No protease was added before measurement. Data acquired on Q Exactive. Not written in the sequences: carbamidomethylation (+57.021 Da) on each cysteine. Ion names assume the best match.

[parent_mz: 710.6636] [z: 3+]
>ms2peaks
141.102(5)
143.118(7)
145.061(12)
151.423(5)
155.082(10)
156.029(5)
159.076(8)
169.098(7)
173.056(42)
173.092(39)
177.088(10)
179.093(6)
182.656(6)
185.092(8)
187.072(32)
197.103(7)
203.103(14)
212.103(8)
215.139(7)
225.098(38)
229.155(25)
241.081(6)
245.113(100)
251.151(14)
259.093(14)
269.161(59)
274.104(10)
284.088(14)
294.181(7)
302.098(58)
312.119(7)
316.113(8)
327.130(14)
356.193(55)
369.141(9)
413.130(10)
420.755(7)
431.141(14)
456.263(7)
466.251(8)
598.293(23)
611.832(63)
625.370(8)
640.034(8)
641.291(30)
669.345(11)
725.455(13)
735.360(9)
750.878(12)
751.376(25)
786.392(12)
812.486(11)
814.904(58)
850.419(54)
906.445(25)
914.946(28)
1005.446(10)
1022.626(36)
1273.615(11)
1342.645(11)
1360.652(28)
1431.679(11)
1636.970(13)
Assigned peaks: 269.161 y2, 356.193 y3, 625.370 y6, 611.832 y12++, 669.345 y13++, 750.878 y14++, 786.392 y15++, 814.904 y16++, 850.419 y17++, 914.946 y18++, 173.056 b2, 302.098 b3, 431.141 b4, 251.151 y2-H2O, 284.088 b3-H2O, 413.130 b4-H2O, 145.061 a2, 274.104 a3, 155.082 int(GP), 159.076 int(GE-CO), 173.092 int(TA), 187.072 int(GE), 197.103 int(SH-CO), 225.098 int(SH), 241.081 int(EE-H2O), 259.093 int(EE), 316.113 int(GEE), 598.293 int(PRTADG)
Proposed peptide: DGEEAGAYDGPRTADGIVSHL - 0.99
Mods: none
Formula: C89H136N26O35
Monoisotopic mass: 2128.9661 Da
Mass error: +1.3 ppm
Backbone bonds with an ion: 11 of 20
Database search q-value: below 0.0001
Source protein: Protein disulfide-isomerase A3 (Pdia3, P27773)
Protein's organism: Mus musculus
Precursor neutral mass: 2128.969 Da
Order not fixed by the main ion series: D1-G2, G10-D15, G16-V18, H20-L21